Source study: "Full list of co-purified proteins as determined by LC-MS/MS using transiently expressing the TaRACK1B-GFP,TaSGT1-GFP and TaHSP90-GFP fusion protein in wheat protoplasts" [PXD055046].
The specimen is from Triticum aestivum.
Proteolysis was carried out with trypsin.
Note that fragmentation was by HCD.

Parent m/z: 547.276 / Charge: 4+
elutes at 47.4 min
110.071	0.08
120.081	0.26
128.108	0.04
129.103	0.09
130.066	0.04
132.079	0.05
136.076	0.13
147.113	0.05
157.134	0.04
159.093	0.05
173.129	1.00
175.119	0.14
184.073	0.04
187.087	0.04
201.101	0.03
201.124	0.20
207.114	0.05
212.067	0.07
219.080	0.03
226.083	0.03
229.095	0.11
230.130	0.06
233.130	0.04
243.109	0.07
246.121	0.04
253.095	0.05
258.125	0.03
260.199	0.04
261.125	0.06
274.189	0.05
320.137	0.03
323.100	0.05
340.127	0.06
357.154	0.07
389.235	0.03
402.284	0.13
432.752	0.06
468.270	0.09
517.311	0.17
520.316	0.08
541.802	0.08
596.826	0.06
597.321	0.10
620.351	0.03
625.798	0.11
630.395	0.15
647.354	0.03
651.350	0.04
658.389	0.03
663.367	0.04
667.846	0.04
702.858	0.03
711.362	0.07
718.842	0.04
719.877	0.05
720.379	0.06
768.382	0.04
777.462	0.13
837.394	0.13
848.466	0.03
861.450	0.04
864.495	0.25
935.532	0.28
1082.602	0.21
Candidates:
* DRLYVVDHHDWVMPYLK [0.90]
Chemical formula: C102H148N26O26S
Calculated mass: 2185.0779 Da
Explained intensity: 14%
Bond coverage: 8 of 16
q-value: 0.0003
Stretches of unproven order: D1-V5, V6-D7, H8-D10, P14-Y15
Matched peaks:
m/z 110.071: immonium H
m/z 129.103: y1-H2O
m/z 136.076: immonium Y
m/z 147.113: y1
m/z 159.093: immonium W
m/z 260.199: y2
m/z 520.316: y4
m/z 625.798: b10^2
m/z 647.354: b5
m/z 651.350: y5
m/z 718.842: b11^2
m/z 768.382: b12^2
m/z 861.450: b7
Likely co-fragmented peptide: SLNNQFASFIDKVR (3+, m/z 546.96): y1 175.119, b2 201.124, y2 274.189, y3 402.284, y4 517.311, y5 630.395, y6 777.462, y7 864.495, y8 935.532, y9 1082.602